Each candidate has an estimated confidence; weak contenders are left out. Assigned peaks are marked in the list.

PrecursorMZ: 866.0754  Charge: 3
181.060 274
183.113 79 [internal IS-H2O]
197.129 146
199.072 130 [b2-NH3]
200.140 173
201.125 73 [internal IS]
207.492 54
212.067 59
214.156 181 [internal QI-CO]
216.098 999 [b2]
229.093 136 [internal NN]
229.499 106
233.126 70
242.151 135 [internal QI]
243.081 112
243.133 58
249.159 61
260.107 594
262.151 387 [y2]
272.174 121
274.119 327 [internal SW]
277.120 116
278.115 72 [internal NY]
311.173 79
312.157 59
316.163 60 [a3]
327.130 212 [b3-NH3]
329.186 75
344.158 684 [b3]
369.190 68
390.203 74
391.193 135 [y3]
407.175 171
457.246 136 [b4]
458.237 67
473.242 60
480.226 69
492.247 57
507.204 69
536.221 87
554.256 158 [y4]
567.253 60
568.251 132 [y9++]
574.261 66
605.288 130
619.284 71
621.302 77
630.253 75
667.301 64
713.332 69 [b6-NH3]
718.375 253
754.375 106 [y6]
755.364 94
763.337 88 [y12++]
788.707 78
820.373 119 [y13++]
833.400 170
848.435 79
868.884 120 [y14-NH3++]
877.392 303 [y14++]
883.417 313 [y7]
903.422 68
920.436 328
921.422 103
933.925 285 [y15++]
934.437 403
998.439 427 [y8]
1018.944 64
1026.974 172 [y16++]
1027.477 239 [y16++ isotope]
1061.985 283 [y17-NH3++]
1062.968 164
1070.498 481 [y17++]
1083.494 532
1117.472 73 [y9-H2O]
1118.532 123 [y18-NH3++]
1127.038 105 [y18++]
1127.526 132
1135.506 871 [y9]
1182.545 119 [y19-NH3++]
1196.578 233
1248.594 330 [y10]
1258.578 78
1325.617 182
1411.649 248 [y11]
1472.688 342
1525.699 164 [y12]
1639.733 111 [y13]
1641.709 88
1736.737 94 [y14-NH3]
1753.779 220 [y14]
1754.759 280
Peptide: SQQISWINNNYIHDESLYESR (0.99)
Modifications: none | Chemical formula: C113H166N32O39 | Error: +2.1 ppm | Share of listed intensity explained: 57% | Backbone bonds with an ion: 17 of 20 | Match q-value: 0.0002 | Precursor neutral mass: 2595.204 Da
Likely co-fragmented peptide: MQFELYSDLNSEQK (2+, m/z 866.40): b2 at 260.107; b3 at 407.175; b4 at 536.221; y5 at 605.288; y6 at 718.375; y7 at 833.400; y8 at 920.436; y9 at 1083.494; y10 at 1196.578; y11 at 1325.617; y12 at 1472.688

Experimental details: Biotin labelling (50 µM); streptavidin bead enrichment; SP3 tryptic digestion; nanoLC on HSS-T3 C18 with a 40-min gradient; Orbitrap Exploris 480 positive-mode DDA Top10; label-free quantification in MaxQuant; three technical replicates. Sample details: organism: Plasmodium falciparum; strain: NF54; extract: streptavidin pull-down of biotinylated proteins; method: nanoLC-MS/MS Orbitrap Exploris 480 DDA positive mode. The digesting enzyme was trypsin. The fragmentation method was HCD.